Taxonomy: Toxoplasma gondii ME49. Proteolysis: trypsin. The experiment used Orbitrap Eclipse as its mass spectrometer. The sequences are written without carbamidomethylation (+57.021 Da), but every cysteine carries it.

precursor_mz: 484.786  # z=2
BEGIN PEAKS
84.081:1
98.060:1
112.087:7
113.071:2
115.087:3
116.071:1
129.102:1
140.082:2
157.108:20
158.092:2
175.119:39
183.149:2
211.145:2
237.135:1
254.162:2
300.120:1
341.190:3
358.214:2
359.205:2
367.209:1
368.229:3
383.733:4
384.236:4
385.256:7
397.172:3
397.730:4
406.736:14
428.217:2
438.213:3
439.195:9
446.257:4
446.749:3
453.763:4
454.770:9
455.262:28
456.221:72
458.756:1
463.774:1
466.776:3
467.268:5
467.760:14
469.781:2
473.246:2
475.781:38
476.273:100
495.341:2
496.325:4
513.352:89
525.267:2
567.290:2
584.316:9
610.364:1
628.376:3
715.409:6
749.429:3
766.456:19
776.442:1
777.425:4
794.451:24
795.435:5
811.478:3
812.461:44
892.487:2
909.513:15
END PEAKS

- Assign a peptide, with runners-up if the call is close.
  RPSDKPLR 99%

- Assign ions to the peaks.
  476.273 = p-NH3++; 513.352 = y4; 456.221 = b4; 812.461 = y7; 175.119 = y1; 475.781 = p-H2O++; 794.451 = b7; 157.108 = y1-H2O; 766.456 = a7; 406.736 = y7++; 439.195 = b4-NH3; 584.316 = b5; 112.087 = immonium R-NH3; 385.256 = y3; 715.409 = y6; 795.435 = y7-NH3; 397.730 = b7++; 496.325 = y4-NH3; 777.425 = b7-NH3; 368.229 = y3-NH3; 341.190 = b3; 628.376 = y5; 438.213 = b4-H2O; 567.290 = b5-NH3; 254.162 = b2; 183.149 = int(PL-CO); 525.267 = int(PSDKP); 428.217 = int(PSDK); 495.341 = y4-H2O; 158.092 = y1-NH3; 211.145 = int(PL); 610.364 = y5-H2O; 300.120 = int(PSD); 776.442 = b7-H2O; 237.135 = b2-NH3; 84.081 = immonium K-NH3

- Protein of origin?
  Elongation factor 1-alpha (TGME49_286420, A0A125YKL3), residues 226 to 233.